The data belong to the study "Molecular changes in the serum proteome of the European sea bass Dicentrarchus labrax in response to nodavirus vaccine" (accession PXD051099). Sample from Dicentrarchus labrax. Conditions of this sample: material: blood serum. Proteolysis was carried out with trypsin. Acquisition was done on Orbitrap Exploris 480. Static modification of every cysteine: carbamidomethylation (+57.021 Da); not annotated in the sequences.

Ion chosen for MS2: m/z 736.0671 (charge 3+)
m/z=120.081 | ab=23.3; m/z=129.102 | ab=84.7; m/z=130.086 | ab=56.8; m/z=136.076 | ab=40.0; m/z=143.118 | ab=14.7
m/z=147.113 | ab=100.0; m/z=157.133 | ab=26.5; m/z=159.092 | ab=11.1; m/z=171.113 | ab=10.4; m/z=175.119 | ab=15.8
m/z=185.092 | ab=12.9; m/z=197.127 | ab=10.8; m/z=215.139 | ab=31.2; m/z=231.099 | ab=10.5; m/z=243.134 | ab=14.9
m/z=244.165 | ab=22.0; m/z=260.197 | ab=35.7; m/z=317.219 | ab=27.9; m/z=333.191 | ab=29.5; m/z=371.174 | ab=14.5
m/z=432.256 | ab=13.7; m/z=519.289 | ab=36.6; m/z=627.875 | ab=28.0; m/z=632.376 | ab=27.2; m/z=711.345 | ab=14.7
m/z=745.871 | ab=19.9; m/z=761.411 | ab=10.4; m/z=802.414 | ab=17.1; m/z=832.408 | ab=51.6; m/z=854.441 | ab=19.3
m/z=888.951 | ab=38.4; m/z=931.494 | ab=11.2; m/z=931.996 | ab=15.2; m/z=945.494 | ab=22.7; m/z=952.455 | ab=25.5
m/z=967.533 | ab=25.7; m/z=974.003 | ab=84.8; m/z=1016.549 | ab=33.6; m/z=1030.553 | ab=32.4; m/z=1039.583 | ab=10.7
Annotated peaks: y1 147.113, y2 260.197, y3 317.219, y11(2+) 627.875, b8 952.455, b12(2+) 711.345, b14(2+) 832.408, b15(2+) 888.951, b16(2+) 945.494, b17(2+) 974.003, b18(2+) 1030.553, y1-H2O 129.102, y1-NH3 130.086, internal-LG-CO 143.118, internal-LG 171.113, internal-PS 185.092, internal-IE-CO 215.139, internal-IE 243.134, Y immonium 136.076
Call: VYGRYPSEPTRDIEILGLK
Confidence in the match: 90%
Mods: none
Precursor error: +0.0 ppm
Intensity explained: 64%
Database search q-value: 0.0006
From protein: Vitellogenin domain-containing protein (pum2, A0A8C4GTF6)
Location: 2891-2909
Protein's organism: Dicentrarchus labrax
Observed mass: 2205.179 Da
Order not fixed by the main ion series: V1-E8, P9-D12, I13-E14